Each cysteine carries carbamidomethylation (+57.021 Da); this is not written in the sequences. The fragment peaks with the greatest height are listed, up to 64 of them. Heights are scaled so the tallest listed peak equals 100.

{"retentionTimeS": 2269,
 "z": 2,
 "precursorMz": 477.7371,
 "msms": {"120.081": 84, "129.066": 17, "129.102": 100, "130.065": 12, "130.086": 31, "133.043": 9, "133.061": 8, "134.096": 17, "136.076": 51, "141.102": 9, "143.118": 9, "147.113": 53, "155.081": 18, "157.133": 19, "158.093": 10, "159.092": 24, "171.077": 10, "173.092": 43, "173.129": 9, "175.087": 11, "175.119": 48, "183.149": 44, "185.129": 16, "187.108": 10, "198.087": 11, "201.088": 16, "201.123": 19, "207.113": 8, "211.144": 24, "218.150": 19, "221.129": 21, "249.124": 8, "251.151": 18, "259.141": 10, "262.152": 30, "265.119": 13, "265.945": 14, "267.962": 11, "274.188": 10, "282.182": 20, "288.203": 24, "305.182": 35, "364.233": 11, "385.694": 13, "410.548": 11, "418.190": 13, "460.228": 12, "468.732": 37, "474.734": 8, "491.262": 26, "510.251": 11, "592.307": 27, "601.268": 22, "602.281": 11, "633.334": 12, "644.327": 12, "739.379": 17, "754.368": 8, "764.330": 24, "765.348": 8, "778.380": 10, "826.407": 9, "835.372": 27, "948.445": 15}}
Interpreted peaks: 120.081 imm(F) | 129.102 y1-H2O | 130.086 y1-NH3 | 147.113 y1 | 159.092 imm(W) | 198.087 b2-H2O | 201.123 y2-NH3 | 218.150 y2 | 305.182 y3 | 468.732 prec-H2O++ | 491.262 y4 | 592.307 y5 | 739.379 y6 | 826.407 y7
Peptide: QSFTWSAK
Confidence: almost certain
Not ruled out: nothing close
Monoisotopic mass: 953.4607 Da; Matched intensity: 37%; Bond coverage: 7 of 7; Protein: Apolipoprotein Ba (apoba, A0A8C4DSJ0); Species: Dicentrarchus labrax; Order taken from the database: none

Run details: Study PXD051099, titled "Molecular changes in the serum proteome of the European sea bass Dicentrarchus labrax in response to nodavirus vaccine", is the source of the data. The sample is from Dicentrarchus labrax. The sample: material: blood serum. enzyme=trypsin. Acquisition was done on Orbitrap Exploris 480.